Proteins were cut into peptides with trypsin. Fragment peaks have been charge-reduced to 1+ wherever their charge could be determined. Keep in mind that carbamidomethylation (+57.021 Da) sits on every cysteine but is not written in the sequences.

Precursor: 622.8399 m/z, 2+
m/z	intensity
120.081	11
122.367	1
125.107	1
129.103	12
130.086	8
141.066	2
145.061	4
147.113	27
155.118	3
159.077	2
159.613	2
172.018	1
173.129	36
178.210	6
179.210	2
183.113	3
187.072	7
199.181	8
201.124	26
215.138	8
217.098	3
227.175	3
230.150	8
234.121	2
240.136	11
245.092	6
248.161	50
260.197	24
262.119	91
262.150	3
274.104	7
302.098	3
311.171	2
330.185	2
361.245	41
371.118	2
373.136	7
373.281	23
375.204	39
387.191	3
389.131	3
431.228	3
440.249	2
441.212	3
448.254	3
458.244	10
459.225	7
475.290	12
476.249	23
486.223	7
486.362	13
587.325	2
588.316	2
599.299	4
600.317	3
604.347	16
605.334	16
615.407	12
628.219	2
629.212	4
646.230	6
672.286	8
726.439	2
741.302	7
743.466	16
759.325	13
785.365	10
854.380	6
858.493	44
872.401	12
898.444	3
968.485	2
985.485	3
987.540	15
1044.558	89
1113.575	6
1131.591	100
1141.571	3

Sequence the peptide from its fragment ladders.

In neutral form, the 2+ precursor at m/z 622.8399 has a mass of 1243.665 Da.

The y series goes from the C-terminus, and its starting value is water plus a proton (19.018):
y1 147.113: +128.095 = K
y2 260.197: +113.084 = L/I
y3 373.281: +113.084 = L/I
y4 486.362: +113.081 = L/I
y5 615.407: +129.045 = E
y6 743.466: +128.059 = Q
y7 858.493: +115.027 = D
y8 987.540: +129.047 = E
y9 1044.558: +57.018 = G
y10 1131.591: +87.033 = S
Last y ion to whole peptide (MH+): 113.08 = L/I

In the b series, reading runs from the N-terminus and begins at a proton (1.007):
b2 201.124: +200.117 = tentatively L/I + S, or T + V, order unknown
b ion 387.191: +186.067 = tentatively W, or A + D, or E + G, order unknown
b ion 872.401: +485.210 = residues left unassigned
b ion 985.485: +113.084 = L/I
Taking water and the last b ion from MH+ leaves 241.18 = tentatively K + L/I, order unknown

The spectrum matches LSGEDQEIILK, whose calculated mass is 1243.666 Da. Telling L from I takes more than these masses.

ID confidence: 0.99
Peak labels:
* 129.103 = y1-H2O
* 130.086 = y1-NH3
* 145.061 = internal SG
* 147.113 = y1
* 159.077 = internal GE-CO
* 173.129 = a2
* 183.113 = b2-H2O
* 187.072 = internal GE
* 199.181 = internal II-CO
* 201.124 = b2
* 227.175 = internal II
* 230.150 = a3
* 240.136 = b3-H2O
* 260.197 = y2
* 274.104 = internal SGE
* 302.098 = internal GED
* 373.136 = internal EDQ
* 373.281 = y3
* 387.191 = b4
* 389.131 = internal SGED
* 486.223 = internal DQEI
* 486.362 = y4
* 615.407 = y5
* 726.439 = y6-NH3
* 741.302 = b7-H2O
* 743.466 = y6
* 858.493 = y7
* 872.401 = b8
* 985.485 = b9
* 987.540 = y8
* 1044.558 = y9
* 1113.575 = y10-H2O
* 1131.591 = y10